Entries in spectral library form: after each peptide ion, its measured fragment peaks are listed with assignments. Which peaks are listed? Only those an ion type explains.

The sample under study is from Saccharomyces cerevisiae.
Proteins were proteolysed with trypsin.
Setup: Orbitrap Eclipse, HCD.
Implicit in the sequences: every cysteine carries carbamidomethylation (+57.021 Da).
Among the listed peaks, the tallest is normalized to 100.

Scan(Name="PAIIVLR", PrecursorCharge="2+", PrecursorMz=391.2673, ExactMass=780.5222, peak_list={169.096: (46, "b2+"), 175.118: (19, "y1+"), 282.182: (15, "b3+"), 387.272: (21, "y3+"), 500.354: (61, "y4+"), 613.437: (89, "y5+"), 684.476: (100, "y6+")})
Confidence: 0.99

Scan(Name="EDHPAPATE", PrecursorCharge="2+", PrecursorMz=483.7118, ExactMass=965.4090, peak_list={169.096: (15, "internal-PA"), 231.097: (31, "y2-H2O+"), 235.119: (9, "internal-HP"), 249.107: (87, "y2+"), 252.134: (16, "internal-PAT-H2O"), 266.149: (8, "internal-PAP"), 270.145: (7, "internal-PAT"), 302.134: (10, "y3-H2O+"), 337.187: (14, "internal-PAPA"), 352.669: (10, "y7-H2O++"), 364.124: (49, "b3-H2O+"), 382.135: (78, "b3+"), 399.187: (50, "y4-H2O+"), 401.180: (8, "b8-H2O++"), 438.232: (8, "internal-PAPAT"), 479.190: (13, "b4+"), 522.229: (13, "a5+"), 532.215: (65, "b5-H2O+"), 550.224: (100, "b5+"), 567.275: (9, "y6-H2O+"), 629.261: (8, "b6-H2O+"), 647.283: (10, "b6+"), 690.319: (33, "a7+"), 700.305: (33, "b7-H2O+"), 718.315: (92, "b7+"), 801.350: (29, "b8-H2O+"), 819.364: (21, "b8+")})
Confidence: 0.99

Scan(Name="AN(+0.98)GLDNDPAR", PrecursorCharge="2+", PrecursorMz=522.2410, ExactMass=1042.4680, peak_list={159.077: (9, "a2+"), 175.119: (16, "y1+"), 187.071: (17, "b2+"), 244.092: (22, "b3+"), 246.156: (14, "y2+"), 326.179: (6, "y3-NH3+"), 343.208: (61, "y3+"), 458.237: (8, "y4+"), 572.277: (28, "y5+"), 687.304: (100, "y6+"), 857.407: (49, "y8+"), 972.433: (10, "y9+")})
Confidence: 0.98

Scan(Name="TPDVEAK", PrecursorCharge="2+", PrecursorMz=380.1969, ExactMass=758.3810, peak_list={171.112: (19, "a2+"), 213.085: (42, "internal-PD"), 218.148: (65, "y2+"), 312.154: (24, "internal-PDV"), 314.133: (20, "b3+"), 329.178: (30, "y3-H2O+"), 329.673: (100, "y6++"), 347.192: (28, "y3+"), 446.264: (36, "y4+"), 561.288: (76, "y5+"), 658.338: (44, "y6+")})
Confidence: 0.99